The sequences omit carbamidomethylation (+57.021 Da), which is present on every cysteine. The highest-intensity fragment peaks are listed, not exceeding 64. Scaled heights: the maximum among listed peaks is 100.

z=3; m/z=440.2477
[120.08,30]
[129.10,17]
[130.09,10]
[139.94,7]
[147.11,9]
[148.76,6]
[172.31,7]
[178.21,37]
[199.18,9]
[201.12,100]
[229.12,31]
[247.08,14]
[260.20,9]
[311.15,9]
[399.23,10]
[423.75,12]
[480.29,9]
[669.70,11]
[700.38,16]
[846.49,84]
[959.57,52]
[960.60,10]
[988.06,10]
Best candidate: MDILDTLKEIK
Probability: 0.99
Mods: none
Chemical formula: C58H103N13O19S
Monoisotopic mass: 1317.7214 Da
Precursor mass error: -0.1 ppm
Explained intensity: 42%
Bond coverage: 5 of 10
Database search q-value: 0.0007
Peak annotations:
ion	m/z
y7	846.49
y8	959.57
y1-18	129.10
b2	247.08
y7^2	423.75
y1-17	130.09
y8^2	480.29
y1	147.11
y2	260.20

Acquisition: The study's record names Spodoptera frugiperda and Trichoplusia ni. The sample: strain: High Five; material: cells; extract: tryptic peptides, high pH reversed-phase prefractionated; method: MaxQuant Andromeda peak list, HCD FTMS. The protease here was trypsin. Processing: isotope clusters collapsed and converted to charge 1; other peaks left as measured.